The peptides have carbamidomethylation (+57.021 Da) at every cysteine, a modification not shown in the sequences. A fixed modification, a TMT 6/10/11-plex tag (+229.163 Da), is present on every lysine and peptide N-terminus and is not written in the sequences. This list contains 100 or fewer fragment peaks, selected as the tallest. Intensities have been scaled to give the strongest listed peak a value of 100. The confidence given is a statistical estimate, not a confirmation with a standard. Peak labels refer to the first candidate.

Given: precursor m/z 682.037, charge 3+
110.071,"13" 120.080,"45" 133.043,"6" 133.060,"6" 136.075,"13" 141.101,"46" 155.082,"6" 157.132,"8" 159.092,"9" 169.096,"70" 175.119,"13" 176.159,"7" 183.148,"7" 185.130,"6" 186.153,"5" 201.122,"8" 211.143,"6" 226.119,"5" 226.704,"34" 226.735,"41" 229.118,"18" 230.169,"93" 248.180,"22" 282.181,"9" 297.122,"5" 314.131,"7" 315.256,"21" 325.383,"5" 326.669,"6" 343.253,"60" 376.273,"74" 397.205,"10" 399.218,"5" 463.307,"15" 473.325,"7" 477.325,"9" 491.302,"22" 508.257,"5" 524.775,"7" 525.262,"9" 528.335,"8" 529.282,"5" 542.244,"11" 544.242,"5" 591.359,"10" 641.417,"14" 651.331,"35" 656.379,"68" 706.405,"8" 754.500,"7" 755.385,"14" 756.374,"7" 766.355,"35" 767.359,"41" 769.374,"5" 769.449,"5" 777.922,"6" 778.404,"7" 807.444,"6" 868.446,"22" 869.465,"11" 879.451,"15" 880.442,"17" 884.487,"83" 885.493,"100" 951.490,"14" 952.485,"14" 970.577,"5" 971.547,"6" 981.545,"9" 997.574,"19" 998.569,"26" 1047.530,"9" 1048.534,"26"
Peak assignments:
- 376.273: y1
- 491.302: y2
- 651.331: y3
- 766.355: y4
- 879.451: y5
- 1047.530: y7
- 343.253: b1
- 656.379: b4
- 884.487: b6
- 997.574: b7
- 315.256: a1
- 282.181: int(LPA)
- 314.131: int(PTD)
- 397.205: int(DLPA)
- 542.244: int(PTDID)
- 133.043: immonium C(cam)
- 230.169: intact tag
- 880.442: y5 isotope
ID: IPTDIDLPAIDCDK (99%)
Molecular formula: C84[13C]8H152N18[15N]2O29S
Calculated mass: 2043.0964 Da
Intensity explained: 41%

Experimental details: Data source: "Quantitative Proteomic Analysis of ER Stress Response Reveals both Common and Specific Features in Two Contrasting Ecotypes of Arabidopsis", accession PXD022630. Material from Arabidopsis thaliana was analysed. Conditions of this sample: material: whole seedlings. The digest was prepared with trypsin. Tandem mass spectra were obtained on Q Exactive by means of HCD fragmentation.